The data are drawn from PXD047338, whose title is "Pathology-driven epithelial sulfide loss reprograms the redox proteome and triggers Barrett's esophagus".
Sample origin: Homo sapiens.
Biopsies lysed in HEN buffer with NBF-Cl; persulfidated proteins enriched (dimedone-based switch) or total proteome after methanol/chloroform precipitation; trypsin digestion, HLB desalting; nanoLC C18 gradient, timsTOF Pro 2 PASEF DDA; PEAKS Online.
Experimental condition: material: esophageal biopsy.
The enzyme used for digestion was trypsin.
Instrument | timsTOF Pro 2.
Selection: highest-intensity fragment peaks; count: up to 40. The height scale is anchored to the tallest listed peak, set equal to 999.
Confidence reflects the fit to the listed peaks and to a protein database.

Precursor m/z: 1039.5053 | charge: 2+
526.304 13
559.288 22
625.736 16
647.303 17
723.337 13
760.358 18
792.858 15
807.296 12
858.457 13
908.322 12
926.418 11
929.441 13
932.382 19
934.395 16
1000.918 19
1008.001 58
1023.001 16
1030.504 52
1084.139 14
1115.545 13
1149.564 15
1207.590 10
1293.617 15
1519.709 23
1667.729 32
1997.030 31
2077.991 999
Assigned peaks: 526.304: y4; 1149.564: y9; 1293.617: y11 +SG; 1519.709: y13 +PE; 760.358: y13++; 926.418: y16++ +ANM(ox); 559.288: b5; 929.441: b9; 2077.991: prec
Sequence: LIANM(ox)PESGPSYEFHLTR (prob. 90%)
Modified residues: oxidation on M5
Molecular formula: C92H140N24O29S
Calculated mass: 2076.9939 Da
Intensity explained: 75%
Backbone bonds with an ion: 5 of 17
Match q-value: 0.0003